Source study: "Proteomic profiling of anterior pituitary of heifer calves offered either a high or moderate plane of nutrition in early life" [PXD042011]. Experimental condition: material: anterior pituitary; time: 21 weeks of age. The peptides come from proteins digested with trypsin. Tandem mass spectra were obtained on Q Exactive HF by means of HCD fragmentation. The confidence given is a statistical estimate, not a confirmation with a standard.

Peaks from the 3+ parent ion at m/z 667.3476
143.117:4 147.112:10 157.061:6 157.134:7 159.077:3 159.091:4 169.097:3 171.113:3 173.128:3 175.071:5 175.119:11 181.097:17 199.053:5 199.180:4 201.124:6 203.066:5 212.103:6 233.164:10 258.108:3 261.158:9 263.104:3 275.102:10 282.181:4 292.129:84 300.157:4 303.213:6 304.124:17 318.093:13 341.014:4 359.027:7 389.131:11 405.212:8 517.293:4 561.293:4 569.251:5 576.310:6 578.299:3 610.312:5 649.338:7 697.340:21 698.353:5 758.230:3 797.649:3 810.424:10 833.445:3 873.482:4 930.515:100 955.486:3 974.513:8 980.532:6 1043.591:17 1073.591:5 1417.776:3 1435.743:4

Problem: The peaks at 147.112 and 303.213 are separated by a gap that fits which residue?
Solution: The two peaks differ by 156.101; this matches arginine (R), residue mass 156.101.

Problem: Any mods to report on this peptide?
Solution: Yes. On the peptide: carbamidomethylation on C14.

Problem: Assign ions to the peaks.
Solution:
147.112: y1
175.071: a2
203.066: b2
303.213: y2
318.093: b3
389.131: b4
610.312: y4
697.340: y5
810.424: y6
980.532: y8

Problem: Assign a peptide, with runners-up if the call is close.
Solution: SDDALLKNYGLLSC[Carbamidomethyl]FRK
Confidence: secure
Close rivals: -

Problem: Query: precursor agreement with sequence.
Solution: Using the theoretical m/z of 667.3472, one obtains an error of +0.6 ppm.